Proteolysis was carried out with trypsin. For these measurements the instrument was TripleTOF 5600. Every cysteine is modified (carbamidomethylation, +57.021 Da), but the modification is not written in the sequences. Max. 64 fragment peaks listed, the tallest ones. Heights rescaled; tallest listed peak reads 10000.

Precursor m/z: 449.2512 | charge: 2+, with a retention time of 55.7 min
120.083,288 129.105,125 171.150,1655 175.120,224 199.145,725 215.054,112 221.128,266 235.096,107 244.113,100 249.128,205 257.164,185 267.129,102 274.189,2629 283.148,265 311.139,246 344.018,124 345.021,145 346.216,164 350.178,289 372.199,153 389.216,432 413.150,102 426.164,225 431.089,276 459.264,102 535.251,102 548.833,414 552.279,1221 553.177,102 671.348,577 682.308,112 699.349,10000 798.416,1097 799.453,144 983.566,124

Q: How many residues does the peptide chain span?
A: 7 residues in total.

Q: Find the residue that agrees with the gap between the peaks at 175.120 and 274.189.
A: The distance between the peaks is 99.069, which fits the residue mass of valine (V), 99.068.

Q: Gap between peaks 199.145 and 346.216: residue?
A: Gap: 147.071 | Match: phenylalanine (F) | Residue mass: 147.068

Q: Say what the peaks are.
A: y5 at 699.349 | y2 at 274.189 | a2 at 171.150 | y4 at 552.279 | y6 at 798.416 | b2 at 199.145 | y3 at 389.216 | y5++ at 350.178 | immonium F at 120.083 | int. FY at 311.139 | int. FYD at 426.164 | y1 at 175.120 | y2-NH3 at 257.164 | b3 at 346.216 | y4-NH3 at 535.251

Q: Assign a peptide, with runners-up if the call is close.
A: VVFYDVR
Confidence in the match: 99%

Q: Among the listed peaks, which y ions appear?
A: y1, y2, y3, y4, y5 and y6.

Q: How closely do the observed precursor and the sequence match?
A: The calculated m/z is 449.2451, so the error is +13.6 ppm.